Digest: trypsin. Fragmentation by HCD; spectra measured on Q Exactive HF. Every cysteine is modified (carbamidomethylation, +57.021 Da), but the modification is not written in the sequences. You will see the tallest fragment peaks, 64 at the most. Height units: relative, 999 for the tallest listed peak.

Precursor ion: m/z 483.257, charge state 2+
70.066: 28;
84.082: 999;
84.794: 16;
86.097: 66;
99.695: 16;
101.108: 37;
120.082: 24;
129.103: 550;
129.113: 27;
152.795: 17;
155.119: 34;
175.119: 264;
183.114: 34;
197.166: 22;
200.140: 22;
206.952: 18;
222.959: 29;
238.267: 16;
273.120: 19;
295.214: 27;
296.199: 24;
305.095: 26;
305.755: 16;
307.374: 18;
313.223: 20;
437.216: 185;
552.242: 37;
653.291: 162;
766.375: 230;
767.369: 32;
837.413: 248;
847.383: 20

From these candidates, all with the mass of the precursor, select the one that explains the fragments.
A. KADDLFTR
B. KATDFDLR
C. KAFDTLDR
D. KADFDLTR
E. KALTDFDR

Option E.

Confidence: confident
Peak labels: 84.082 -> immonium K-NH3; 86.097 -> immonium L/I; 101.108 -> a(1); 120.082 -> immonium F; 129.113 -> immonium R; 175.119 -> y(1); 183.114 -> b(2)-NH3; 200.140 -> b(2); 273.120 -> y(2)-NH3; 295.214 -> b(3)-H2O; 296.199 -> b(3)-NH3; 313.223 -> b(3); 437.216 -> y(3); 552.242 -> y(4); 653.291 -> y(5); 766.375 -> y(6); 837.413 -> y(7)